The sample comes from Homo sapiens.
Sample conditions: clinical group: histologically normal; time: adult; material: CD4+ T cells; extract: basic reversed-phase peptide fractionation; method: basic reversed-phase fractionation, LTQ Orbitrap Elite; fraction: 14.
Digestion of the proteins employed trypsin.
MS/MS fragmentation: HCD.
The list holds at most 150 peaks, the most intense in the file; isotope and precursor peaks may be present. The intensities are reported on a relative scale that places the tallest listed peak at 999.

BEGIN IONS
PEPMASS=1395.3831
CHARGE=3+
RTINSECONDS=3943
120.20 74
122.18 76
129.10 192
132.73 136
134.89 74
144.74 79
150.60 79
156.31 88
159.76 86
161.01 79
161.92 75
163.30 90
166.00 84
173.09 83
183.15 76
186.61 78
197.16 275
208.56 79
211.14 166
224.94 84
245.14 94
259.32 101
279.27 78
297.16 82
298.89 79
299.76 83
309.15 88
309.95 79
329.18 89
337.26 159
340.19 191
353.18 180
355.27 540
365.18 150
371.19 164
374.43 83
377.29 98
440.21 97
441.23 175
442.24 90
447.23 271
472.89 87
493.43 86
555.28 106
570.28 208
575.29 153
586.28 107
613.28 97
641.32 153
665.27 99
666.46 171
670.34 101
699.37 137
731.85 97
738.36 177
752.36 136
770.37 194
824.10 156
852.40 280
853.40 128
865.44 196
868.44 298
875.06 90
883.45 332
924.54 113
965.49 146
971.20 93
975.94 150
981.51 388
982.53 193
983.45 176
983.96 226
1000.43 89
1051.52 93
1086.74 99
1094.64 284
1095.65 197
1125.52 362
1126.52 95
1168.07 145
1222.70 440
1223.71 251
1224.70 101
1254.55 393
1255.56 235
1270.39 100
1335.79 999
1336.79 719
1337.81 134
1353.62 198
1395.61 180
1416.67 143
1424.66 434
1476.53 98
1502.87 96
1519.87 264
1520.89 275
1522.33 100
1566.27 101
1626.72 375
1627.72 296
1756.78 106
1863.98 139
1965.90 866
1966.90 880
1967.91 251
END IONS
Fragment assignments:
447.23  y3 +HYK
575.29  y4 +Q
738.36  y5 +Y
852.40  y6 +N
965.49  y7 +L
1125.52  y8 +C[+57.0215]
1254.55  y9 +E
1353.62  y10 +V
1424.66  y11 +A
1626.72  y13 +SD
1965.90  y16 +PLE
983.45  y16++
355.27  b3 +KII
666.46  b6 +PTL
924.54  b8 +EE
1094.64  b10 +GL
1222.70  b11 +Q
1335.79  b12 +L
1519.87  b14 +PS
129.10  y1-H2O
337.26  b3-H2O
173.09  internal TA
183.15  internal IP-CO
211.14  internal IP
329.18  internal SQL
340.19  internal PLE
371.19  internal PTAT
441.23  internal PTLE
555.28  internal PSPTAT
570.28  internal PTLEE
586.28  internal PTATSQ
613.28  internal PLESDA
442.24  internal PTLE 13C
853.40  y6 13C
983.96  y16++ 13C
1126.52  y8 13C
1223.71  b11 13C
1224.70  b11 13C2
1255.56  y9 13C
1336.79  b12 13C
1337.81  b12 13C2
1520.89  b14 13C
1627.72  y13 13C
1966.90  y16 13C
1967.91  y16 13C2
Proposed sequence: KIIPTLEEGLQLPSPTATSQLPLESDAVEC[+57.0215]LNYQHYK at M+1 (confidence 90%)
Modified residues: carbamidomethylation on C30 | Elemental formula: C186H296N46O61S | Bond coverage: 18 of 36 | Protein match: Heterogeneous nuclear ribonucleoprotein K (HNRNPK, P61978) | Species: Homo sapiens | Order taken from the database: K1-I3, P4-L6, G9-L10, P13-S14, P15-L21, P22-E24, S25-D26, H35-K37